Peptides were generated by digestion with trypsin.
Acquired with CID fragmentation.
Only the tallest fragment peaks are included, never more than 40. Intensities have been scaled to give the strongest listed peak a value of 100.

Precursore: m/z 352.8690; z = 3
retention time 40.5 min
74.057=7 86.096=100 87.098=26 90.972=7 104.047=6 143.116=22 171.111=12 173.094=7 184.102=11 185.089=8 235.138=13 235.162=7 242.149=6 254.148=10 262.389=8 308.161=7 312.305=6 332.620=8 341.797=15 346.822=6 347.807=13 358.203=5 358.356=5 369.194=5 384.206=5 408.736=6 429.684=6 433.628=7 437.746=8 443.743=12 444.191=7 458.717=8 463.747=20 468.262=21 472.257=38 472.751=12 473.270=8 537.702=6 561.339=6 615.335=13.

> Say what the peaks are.
y3: 369.19
y4: 468.26
y5: 615.34
y8(2+): 443.74
y9(2+): 472.26
b2: 171.11
b3: 242.15
y9-NH3(2+): 463.75
a2: 143.12
Imm-L/I: 86.10

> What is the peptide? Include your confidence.
LGATVFVHGR (0.99)

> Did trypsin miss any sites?
No site was missed.

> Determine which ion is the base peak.
m/z 86.096 is identified as Imm-L/I, representing the immonium ion of leucine or isoleucine.